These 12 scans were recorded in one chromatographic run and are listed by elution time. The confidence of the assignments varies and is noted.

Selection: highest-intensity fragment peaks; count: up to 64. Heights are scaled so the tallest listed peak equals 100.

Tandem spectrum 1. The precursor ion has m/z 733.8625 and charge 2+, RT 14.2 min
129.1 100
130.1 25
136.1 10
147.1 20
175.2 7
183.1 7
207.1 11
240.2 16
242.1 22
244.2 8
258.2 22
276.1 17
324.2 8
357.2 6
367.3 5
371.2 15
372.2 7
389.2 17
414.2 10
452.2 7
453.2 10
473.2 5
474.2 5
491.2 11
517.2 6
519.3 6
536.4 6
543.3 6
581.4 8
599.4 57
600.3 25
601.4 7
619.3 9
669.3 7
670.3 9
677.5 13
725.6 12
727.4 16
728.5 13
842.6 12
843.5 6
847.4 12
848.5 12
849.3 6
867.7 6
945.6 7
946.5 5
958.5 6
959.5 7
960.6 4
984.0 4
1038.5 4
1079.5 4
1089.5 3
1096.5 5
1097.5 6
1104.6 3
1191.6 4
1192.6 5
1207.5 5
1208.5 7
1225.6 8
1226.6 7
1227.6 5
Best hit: LKEC[+47.9847]CDKPLLEK [70%]; alternatively LKECC[+47.9847]DKPLLEK [20%]
Labelled peaks for the leading candidate:
  129.1 y1-H2O
  147.1 y1
  242.1 b2
  258.2 y2-H2O
  276.1 y2
  371.2 b3
  389.2 y3
  473.2 y8++
  599.4 y5
  600.3 y5 13C
  677.5 y11++
  727.4 y6
  842.6 y7
  843.5 y7 13C
  945.6 y8
  946.5 y8 13C
  1079.5 y9-NH3
  1096.5 y9
  1191.6 b10
  1207.5 y10-H2O
  1208.5 y10-NH3
  1225.6 y10
  1226.6 y10 13C

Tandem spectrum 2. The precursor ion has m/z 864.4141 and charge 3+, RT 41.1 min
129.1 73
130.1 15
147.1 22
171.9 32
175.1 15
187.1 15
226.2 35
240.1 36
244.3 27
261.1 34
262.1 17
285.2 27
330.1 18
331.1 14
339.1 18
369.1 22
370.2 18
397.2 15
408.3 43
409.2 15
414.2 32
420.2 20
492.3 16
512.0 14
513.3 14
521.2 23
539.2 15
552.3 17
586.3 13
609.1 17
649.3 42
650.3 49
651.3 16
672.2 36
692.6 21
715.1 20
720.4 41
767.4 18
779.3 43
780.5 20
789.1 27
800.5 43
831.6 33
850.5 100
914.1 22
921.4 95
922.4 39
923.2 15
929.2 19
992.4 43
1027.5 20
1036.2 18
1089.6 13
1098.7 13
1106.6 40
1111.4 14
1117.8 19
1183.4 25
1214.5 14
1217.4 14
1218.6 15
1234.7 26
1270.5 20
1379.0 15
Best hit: GNLEKPASTEAN[+0.9840]GSQNAAAEELFNK [90%]
Labelled peaks:
  129.1 y1-H2O
  147.1 y1
  171.9 b2
  261.1 y2
  285.2 b3
  397.2 b4-NH3
  408.3 y3
  409.2 y3 13C
  414.2 b4
  521.2 y4
  650.3 y5
  651.3 y5 13C
  779.3 y6
  780.5 y6 13C
  800.5 b16++
  850.5 y7
  921.4 y8
  922.4 y8 13C
  992.4 y9
  1027.5 b10
  1036.2 b21++
  1089.6 y21++ or y10-NH3
  1106.6 y10
  1234.7 y11
  1270.5 b13

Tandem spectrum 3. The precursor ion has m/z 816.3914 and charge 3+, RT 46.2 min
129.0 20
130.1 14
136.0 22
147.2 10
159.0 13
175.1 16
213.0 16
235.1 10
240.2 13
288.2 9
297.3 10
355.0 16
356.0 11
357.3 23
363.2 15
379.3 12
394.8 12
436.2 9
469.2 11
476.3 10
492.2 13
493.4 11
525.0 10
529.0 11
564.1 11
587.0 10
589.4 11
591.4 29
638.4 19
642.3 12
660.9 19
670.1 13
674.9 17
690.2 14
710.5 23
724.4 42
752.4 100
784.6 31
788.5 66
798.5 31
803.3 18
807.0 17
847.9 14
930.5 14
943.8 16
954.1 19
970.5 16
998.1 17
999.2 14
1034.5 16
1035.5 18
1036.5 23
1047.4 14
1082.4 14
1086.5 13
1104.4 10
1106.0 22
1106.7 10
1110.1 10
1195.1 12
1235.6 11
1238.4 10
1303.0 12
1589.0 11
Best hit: TETHPVSFANQEASQEVVICEK as its M+1 isotope [90%]
Labelled peaks:
  147.2 y1
  235.1 b4++
  379.3 y3
  469.2 b4
  492.2 y4
  591.4 y5
  724.4 a7
  752.4 b7
  847.9 y15++
  930.5 y8-NH3
  970.5 b9
  1034.5 y9

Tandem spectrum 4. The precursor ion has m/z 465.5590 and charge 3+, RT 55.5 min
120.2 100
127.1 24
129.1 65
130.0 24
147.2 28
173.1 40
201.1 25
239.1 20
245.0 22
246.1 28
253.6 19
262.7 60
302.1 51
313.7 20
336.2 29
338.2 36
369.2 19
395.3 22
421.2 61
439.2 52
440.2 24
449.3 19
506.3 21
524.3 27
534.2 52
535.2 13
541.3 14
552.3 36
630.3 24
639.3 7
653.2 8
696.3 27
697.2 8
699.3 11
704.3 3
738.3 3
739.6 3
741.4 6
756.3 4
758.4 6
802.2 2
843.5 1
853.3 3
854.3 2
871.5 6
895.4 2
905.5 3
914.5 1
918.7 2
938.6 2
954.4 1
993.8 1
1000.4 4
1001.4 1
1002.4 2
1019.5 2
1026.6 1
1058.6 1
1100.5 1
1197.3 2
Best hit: SLHTLFGDELC[+31.9898]K [90%]
Labelled peaks:
  120.2 imm(F)
  129.1 y1-H2O
  147.2 y1
  173.1 a2
  201.1 b2
  262.7 y4++
  338.2 b3
  395.3 y3
  421.2 b4-H2O
  439.2 b4
  506.3 y4-H2O
  524.3 y4
  534.2 b5-H2O
  535.2 b5-H2O 13C
  552.3 b5
  639.3 y5
  696.3 y6
  697.2 y6 13C
  699.3 b6
  738.3 b7-H2O
  756.3 b7
  853.3 b8-H2O
  854.3 b8-H2O 13C
  871.5 b8
  1000.4 b9
  1001.4 b9 13C

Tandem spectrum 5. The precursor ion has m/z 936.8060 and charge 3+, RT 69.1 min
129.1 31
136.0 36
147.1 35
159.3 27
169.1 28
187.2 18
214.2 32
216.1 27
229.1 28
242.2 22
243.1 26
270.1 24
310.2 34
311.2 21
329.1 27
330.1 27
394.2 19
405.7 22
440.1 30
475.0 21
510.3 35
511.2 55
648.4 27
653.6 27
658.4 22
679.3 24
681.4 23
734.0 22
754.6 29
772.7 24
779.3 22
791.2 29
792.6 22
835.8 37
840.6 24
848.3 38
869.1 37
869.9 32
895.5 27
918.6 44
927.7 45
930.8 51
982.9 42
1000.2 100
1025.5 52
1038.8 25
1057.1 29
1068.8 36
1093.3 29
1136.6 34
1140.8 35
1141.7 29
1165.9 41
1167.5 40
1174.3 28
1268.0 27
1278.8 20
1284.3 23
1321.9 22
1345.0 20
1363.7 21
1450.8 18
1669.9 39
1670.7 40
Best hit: QLSQAPALPMTPVMNSSQMHLNVANK as its M+1 isotope [90%]
Labelled peaks:
  129.1 y1-H2O
  147.1 y1
  214.2 a2
  216.1 y4++
  229.1 b4++
  242.2 b2
  243.1 y2-H2O
  329.1 b3
  510.3 b5-H2O
  658.4 y6
  679.3 b7-NH3
  835.8 y15++
  930.8 precursor-H2O+++
  1000.2 y18++
  1140.8 y21++
  1669.9 y15
  1670.7 y15 13C

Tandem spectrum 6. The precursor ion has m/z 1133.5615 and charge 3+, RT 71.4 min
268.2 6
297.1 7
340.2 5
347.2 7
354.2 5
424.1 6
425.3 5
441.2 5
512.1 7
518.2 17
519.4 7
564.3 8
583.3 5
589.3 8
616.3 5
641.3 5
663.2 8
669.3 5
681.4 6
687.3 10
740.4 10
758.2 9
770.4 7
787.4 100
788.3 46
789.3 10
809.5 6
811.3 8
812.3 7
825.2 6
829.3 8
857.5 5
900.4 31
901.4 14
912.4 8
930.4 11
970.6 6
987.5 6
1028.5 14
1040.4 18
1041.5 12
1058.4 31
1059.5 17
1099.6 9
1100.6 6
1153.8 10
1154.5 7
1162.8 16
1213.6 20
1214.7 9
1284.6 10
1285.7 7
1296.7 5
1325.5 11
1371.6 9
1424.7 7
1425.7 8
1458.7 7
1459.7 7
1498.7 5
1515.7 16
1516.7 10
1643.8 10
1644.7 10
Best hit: DMTGPGGAAATGAP[+15.9949]GIVGGTVGAGSSANAQLPTAGNAEK as its M+1 isotope [90%]
Labelled peaks:
  347.2 y3
  518.2 y5
  519.4 y5 13C
  589.3 y6
  616.3 b7
  669.3 b8-H2O
  687.3 b8
  758.2 b9
  770.4 y8-NH3
  787.4 y8
  788.3 y8 13C
  811.3 b10-H2O
  829.3 b10
  900.4 y9
  901.4 y9 13C
  912.4 b11-H2O
  930.4 b11
  987.5 b12
  1028.5 y10
  1040.4 b13-H2O
  1041.5 b13-H2O 13C
  1058.4 b13
  1059.5 b13 13C
  1099.6 y11
  1100.6 y11 13C
  1213.6 y12
  1214.7 y12 13C
  1284.6 y13
  1285.7 y13 13C
  1371.6 y14
  1458.7 y15
  1459.7 y15 13C
  1498.7 y16-NH3
  1515.7 y16
  1516.7 y16 13C
  1643.8 y18
  1644.7 y18 13C

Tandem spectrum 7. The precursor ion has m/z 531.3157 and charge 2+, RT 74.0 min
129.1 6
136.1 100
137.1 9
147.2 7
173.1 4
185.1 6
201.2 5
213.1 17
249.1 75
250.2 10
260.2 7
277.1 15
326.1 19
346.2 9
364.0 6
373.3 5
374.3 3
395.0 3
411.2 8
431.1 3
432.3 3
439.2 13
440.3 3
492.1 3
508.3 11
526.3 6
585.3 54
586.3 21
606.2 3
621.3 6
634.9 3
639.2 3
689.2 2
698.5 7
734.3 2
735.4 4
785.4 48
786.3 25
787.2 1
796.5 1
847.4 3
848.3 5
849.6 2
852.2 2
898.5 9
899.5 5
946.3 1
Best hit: YLSIPDIIK [99%]
Labelled peaks:
  129.1 y1-H2O
  147.2 y1
  249.1 a2
  260.2 y2
  277.1 b2
  346.2 b3-H2O
  364.0 b3
  373.3 y3
  585.3 y5
  586.3 y5 13C
  689.2 b6
  698.5 y6
  785.4 y7
  786.3 y7 13C
  898.5 y8
  899.5 y8 13C

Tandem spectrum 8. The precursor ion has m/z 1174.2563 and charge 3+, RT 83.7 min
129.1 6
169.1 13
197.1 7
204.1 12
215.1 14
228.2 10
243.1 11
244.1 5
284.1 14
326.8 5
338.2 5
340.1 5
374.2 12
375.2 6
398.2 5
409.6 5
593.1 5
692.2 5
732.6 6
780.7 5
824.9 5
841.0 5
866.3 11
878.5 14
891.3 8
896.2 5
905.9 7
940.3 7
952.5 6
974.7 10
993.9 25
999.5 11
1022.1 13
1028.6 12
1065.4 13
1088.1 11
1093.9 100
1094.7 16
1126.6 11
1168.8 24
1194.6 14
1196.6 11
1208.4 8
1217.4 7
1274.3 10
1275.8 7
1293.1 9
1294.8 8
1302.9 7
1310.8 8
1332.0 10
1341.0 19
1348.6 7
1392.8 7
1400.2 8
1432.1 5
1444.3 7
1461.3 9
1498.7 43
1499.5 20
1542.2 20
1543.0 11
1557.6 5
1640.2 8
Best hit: Q[+0.9840]LPVSPQNTVSVRCDEDKMVVTVQTDLYGIGK [70%]; alternatively QLPVSPQN[+0.9840]TVSVRCDEDKMVVTVQTDLYGIGK [5%]; alternatively QLPVSPQ[+0.9840]NTVSVRCDEDKMVVTVQTDLYGIGK [5%]
Labelled peaks for the leading candidate:
  129.1 y1-H2O
  204.1 y2
  215.1 a2
  243.1 b2
  340.1 b3
  374.2 y4
  866.3 y8
  999.5 b18++
  1065.4 b10 or b19++
  1093.9 y30+++
  1126.6 y20-H2O++
  1194.6 y11
  1392.8 y13
  1498.7 y27++
  1542.2 y28++
  1640.2 y30++

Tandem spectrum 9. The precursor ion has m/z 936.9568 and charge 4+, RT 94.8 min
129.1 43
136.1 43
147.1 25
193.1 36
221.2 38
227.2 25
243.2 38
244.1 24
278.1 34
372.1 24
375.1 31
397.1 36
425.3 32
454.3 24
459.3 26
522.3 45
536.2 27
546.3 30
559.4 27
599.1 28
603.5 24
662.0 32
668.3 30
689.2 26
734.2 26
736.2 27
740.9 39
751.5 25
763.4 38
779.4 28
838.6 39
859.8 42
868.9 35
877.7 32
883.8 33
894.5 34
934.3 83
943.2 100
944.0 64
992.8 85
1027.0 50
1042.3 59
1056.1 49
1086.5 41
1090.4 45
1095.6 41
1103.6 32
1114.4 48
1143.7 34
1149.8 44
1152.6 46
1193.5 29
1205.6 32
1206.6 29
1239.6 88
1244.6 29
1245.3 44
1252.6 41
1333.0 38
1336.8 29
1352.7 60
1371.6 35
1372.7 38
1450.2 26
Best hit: GYGFIEYDKAQSSQDAVSSMNLFDLGGQYLRVGK as its M+1 isotope [85%]
Labelled peaks:
  129.1 y1-H2O
  136.1 imm(Y)
  147.1 y1
  193.1 a2
  221.2 b2
  278.1 b3
  425.3 b4
  459.3 y4
  546.3 y10++
  603.5 y11++
  943.2 y17++
  992.8 y18++
  1090.4 y10
  1149.8 y21++
  1193.5 y22++
  1205.6 y11
  1206.6 y11 13C
  1244.6 a11
  1352.7 y12

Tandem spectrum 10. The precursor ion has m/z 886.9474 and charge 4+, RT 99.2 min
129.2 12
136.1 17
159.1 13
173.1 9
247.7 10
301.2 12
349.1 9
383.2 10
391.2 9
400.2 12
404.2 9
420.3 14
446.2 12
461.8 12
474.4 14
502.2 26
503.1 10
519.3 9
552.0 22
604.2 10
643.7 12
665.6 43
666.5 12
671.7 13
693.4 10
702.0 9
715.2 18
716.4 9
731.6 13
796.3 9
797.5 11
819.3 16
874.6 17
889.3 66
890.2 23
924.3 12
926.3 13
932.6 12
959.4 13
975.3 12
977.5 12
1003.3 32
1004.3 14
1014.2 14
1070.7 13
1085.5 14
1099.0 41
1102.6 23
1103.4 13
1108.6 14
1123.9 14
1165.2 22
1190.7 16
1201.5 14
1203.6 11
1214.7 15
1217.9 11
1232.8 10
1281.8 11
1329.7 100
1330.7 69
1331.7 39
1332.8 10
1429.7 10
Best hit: MSSQGISQIAVVM[+15.9949]GSCTAGGAYVPAMADESIIVRK as its M+1 isotope [90%]
Labelled peaks:
  136.1 imm(Y)
  604.2 b6
  665.6 y12++
  715.2 y6 or y13++
  796.3 y14++
  819.3 b8
  889.3 y17++
  924.3 y18++
  959.4 y8
  1003.3 b10
  1004.3 b10 13C
  1085.5 b11-NH3
  1099.0 y22++ or b23-H2O++
  1102.6 b11
  1103.4 b11 13C
  1201.5 b12
  1232.8 y11
  1329.7 y12
  1330.7 y12 13C

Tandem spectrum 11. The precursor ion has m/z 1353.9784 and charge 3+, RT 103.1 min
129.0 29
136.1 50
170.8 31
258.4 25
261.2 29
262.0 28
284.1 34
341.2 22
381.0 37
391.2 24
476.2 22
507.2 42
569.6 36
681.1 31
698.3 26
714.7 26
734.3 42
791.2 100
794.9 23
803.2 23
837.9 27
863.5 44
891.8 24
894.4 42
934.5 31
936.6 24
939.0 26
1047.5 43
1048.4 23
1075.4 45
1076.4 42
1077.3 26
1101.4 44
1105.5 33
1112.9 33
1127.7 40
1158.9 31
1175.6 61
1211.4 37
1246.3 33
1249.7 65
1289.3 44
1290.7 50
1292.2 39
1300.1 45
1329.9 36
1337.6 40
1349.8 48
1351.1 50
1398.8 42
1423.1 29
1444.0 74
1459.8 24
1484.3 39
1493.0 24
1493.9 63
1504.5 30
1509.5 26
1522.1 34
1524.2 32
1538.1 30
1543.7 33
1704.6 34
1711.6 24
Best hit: GILGYTQDQVVSTDFN[+0.9840]GDTHSSIFDADAGIALNENFVK [70%]
Labelled peaks:
  129.0 y1-H2O
  136.1 imm(Y)
  284.1 b3
  341.2 b4
  476.2 a5
  507.2 y4
  863.5 y7
  934.5 y8
  1047.5 y9
  1048.4 y9 13C
  1175.6 y11
  1290.7 y12
  1292.2 y24++
  1349.8 y25++
  1444.0 y27++
  1459.8 b14-H2O or y14-NH3
  1493.0 y28++

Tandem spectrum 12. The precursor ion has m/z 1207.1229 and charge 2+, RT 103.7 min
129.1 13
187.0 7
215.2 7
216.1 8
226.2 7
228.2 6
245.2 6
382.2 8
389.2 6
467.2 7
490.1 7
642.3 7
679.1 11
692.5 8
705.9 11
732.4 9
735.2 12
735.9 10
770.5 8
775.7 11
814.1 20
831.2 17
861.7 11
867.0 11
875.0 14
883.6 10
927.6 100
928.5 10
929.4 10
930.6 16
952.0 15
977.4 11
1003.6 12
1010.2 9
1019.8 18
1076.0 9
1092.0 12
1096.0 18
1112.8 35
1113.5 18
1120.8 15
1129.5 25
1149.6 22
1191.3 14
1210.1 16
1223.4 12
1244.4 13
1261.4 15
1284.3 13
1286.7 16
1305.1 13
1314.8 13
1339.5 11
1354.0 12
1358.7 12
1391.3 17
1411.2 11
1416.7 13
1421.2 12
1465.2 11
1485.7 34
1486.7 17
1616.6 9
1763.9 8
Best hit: no reliable match

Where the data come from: Taxonomy: Xenopus laevis. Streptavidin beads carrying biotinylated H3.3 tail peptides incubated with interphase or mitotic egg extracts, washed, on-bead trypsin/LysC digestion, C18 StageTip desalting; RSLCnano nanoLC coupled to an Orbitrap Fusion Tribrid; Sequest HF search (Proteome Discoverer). Experimental condition: material: egg extract; extract: biotinylated H3.3 N-terminal tail peptide pull-down, streptavidin beads. The protease here was trypsin. MS/MS fragmentation: HCD. The fragment scans are low resolution (about ±0.5 m/z).